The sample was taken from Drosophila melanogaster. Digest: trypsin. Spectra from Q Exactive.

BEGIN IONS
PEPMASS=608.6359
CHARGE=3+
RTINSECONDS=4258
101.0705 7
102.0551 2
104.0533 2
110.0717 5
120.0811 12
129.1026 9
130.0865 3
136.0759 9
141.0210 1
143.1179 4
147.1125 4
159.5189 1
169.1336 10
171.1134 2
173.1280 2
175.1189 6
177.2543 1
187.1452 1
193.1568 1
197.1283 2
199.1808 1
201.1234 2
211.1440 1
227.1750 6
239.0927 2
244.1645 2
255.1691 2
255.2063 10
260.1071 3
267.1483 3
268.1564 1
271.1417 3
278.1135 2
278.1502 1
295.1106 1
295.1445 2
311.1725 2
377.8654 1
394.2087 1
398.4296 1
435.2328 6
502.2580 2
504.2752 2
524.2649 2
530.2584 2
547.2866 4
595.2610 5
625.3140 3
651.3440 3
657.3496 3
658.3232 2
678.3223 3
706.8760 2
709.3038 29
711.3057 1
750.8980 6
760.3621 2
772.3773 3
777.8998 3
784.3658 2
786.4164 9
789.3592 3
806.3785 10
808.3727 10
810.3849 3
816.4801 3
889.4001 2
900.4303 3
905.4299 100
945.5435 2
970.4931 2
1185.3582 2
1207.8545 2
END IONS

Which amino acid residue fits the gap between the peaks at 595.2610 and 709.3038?
Observed difference: 114.0428. Matching residue: asparagine (N). Residue mass: 114.0429.

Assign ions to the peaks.
Q immonium 101.0705
M immonium 104.0533
Y immonium 136.0759
a2 143.1179
int PV-CO 169.1336
b2 171.1134
y1 175.1189
int PV 197.1283
int IP 211.1440
int MQ 260.1071
int NY 278.1135
int YM 295.1106
int PVN 311.1725
y3 435.2328
b5-NH3 530.2584
b5 547.2866
y4 595.2610
b6 678.3223
y5 709.3038
b7-NH3 789.3592
b7 806.3785
y6 808.3727
y7 905.4299

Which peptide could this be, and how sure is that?
LGVNYMQIPVNC[+57.0215]PYR
Estimated probability: 99%

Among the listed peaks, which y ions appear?
y1, y3, y4, y5, y6 and y7.